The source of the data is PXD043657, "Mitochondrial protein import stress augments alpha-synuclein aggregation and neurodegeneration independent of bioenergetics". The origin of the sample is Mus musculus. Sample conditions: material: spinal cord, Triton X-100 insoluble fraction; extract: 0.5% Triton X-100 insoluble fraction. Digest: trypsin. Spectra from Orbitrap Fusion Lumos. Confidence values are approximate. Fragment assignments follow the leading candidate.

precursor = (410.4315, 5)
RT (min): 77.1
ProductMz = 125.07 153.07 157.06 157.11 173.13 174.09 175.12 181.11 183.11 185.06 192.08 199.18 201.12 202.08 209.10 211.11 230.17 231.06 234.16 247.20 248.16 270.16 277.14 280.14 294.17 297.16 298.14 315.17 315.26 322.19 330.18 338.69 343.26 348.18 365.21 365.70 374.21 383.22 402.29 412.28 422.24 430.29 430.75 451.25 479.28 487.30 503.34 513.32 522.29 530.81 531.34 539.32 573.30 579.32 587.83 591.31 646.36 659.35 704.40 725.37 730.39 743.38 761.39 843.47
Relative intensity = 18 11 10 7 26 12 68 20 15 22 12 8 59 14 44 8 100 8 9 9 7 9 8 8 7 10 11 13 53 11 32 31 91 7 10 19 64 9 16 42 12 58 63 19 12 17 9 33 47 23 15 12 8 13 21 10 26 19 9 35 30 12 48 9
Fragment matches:
ion	m/z
y1 +R	175.12
y4 +AHR	539.32
y4++	270.16
y5++ +H	338.69
y6++ +A	374.21
y7++ +I	430.75
y8++ +L	487.30
y9++ +S	530.81
y10++ +N	587.83
b1 +(tmt)-L	343.26
b2 +S	430.29
b3 +T	531.34
b4 +D	646.36
b5 +D	761.39
y1-H2O	157.11
y3-NH3	451.25
y4-NH3	522.29
y5-NH3	659.35
y5-NH3++	330.18
y6-NH3	730.39
y6-NH3++	365.70
y7-NH3	843.47
y7-NH3++	422.24
y10-NH3++	579.32
b2-H2O	412.28
b3-H2O	513.32
b5-H2O	743.38
a1	315.26
a2	402.29
a3	503.34
internal SL-CO	173.13
internal NS-CO	174.09
internal AH-CO	181.11
internal SL-H2O	183.11
internal SL	201.12
internal NS	202.08
internal AH	209.10
internal DD	231.06
internal AHA	280.14
internal HR	294.17
internal LNS-H2O	297.16
internal LNS	315.17
internal IAH	322.19
internal AHR	365.21
cleaved tag	230.17
What it could be:
- (tmt)-LSTDDLNSLIAHAHRR, high, 99%
Intensity explained: 85%
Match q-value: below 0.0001
Source protein: MICOS complex subunit Mic60 (Immt, Q8CAQ8)
Protein positions: 395-410
Taxon: Mus musculus
Precursor neutral mass: 2047.121 Da
Stretches of unproven order: A13-R15